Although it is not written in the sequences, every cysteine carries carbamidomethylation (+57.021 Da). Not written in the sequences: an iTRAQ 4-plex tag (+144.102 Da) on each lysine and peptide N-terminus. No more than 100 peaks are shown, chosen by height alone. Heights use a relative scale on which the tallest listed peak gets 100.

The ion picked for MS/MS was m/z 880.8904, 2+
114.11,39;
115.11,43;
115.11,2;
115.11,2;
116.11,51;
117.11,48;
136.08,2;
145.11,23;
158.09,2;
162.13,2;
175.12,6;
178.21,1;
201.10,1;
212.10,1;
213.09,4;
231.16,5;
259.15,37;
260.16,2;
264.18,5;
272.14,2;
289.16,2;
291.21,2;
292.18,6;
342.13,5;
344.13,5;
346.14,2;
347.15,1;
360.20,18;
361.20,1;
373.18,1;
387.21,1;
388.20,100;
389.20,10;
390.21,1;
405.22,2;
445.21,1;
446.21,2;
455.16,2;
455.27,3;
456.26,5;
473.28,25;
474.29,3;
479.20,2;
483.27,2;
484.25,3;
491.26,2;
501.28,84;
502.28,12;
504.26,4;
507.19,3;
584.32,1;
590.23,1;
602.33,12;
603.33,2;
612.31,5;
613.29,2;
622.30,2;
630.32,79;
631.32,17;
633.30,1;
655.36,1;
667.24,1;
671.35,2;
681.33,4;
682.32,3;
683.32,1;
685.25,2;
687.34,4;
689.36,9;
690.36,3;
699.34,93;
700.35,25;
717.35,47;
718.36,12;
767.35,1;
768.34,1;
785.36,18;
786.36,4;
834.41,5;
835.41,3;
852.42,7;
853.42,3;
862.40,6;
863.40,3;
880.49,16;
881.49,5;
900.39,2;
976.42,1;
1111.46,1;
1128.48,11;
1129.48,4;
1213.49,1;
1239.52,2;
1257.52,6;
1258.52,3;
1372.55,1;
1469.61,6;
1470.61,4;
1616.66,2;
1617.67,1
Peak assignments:
y1 +R	175.12
y2 +N	289.16
y3 +T	390.21
y4 +T	491.26
y5 +M	622.30
y6 +Y	785.36
y7 +D	900.39
y9 +PM	1128.48
y10 +E	1257.52
y11 +D	1372.55
y12 +P	1469.61
b1 +F	292.18
b3 +PD	504.26
b4 +E	633.30
b7 +PMD	976.42
y1-NH3	158.09
y2-NH3	272.14
y3-NH3	373.18
y6-H2O	767.35
y6-NH3	768.34
y9-NH3	1111.46
y10-H2O	1239.52
a1	264.18
Imm-Y	136.08
intact tag	145.11
reporter ion	114.11
reporter ion	115.11
reporter ion	115.11
reporter ion	115.11
reporter ion	116.11
reporter ion	117.11
y6 M+1	786.36
y9 M+1	1129.48
y10 M+1	1258.52
y12 M+1	1470.61
Best match: FPDEPMDYMTTNR
Reliability: 90%
Mods: only the fixed ones | Elemental formula: C73[13C]3H113N18[15N]O25S2 | Bond coverage: 11 of 12 | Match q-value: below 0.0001 | Protein: Predicted gene 15229 (Gm15229, A0ABJ3HNY8) | Location: 366-378 | Organism: Mus musculus | Stretches of unproven order: P5-M6

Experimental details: The sample was obtained from Mus musculus. Conditions of this sample: material: sperm; itraq mix: Cmtm4 knockout and wild type. Digested with trypsin. The mass spectrometer used for acquisition was Q Exactive.